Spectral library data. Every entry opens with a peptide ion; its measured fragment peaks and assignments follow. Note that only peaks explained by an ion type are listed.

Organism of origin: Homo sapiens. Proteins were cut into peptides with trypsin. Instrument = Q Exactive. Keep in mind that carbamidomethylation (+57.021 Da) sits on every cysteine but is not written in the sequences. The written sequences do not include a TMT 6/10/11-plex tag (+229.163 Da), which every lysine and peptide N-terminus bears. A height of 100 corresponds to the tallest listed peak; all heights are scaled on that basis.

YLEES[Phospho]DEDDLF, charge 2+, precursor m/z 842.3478
<peaks>
120.080 | 24% <imm F>
166.085 | 10% <y1>
227.065 | 6% <int. DE-H2O>
230.169 | 45% <tag ion>
245.075 | 5% <int. DE>
279.169 | 5% <y2>
365.237 | 23% <a1>
393.232 | 69% <b1>
478.322 | 18% <a2>
506.316 | 77% <b2>
607.363 | 20% <a3>
635.357 | 100% <b3>
736.403 | 4% <a4>
746.388 | 4% <b4-H2O>
764.401 | 12% <b4>
833.419 | 11% <b5-H3PO4>
948.447 | 48% <b6-H3PO4>
1077.486 | 4% <b7-H3PO4>
1192.514 | 9% <b8-H3PO4>
1307.539 | 29% <b9-H3PO4>
</peaks>
Assignment confidence: 99%

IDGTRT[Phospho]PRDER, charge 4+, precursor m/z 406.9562
<peaks>
112.087 | 35% <imm R-NH3>
158.092 | 14% <y1-NH3>
175.119 | 76% <y1>
230.170 | 51% <tag ion>
286.151 | 5% <y2-H2O>
287.134 | 8% <y2-NH3>
288.148 | 6% <y4²⁺>
304.161 | 100% <y2>
315.258 | 13% <a1>
336.674 | 63% <y5²⁺>
343.253 | 31% <b1>
369.187 | 22% <int. PRD>
386.729 | 12% <b5²⁺>
401.177 | 5% <y3-H2O>
402.161 | 8% <y3-NH3>
419.187 | 13% <y3>
428.247 | 29% <b6-H3PO4²⁺>
458.279 | 44% <b2>
498.229 | 7% <int. PRDE>
515.303 | 15% <b3>
588.352 | 9% <a4>
598.338 | 4% <b4-H2O>
616.351 | 6% <b4>
</peaks>
Assignment confidence: 99%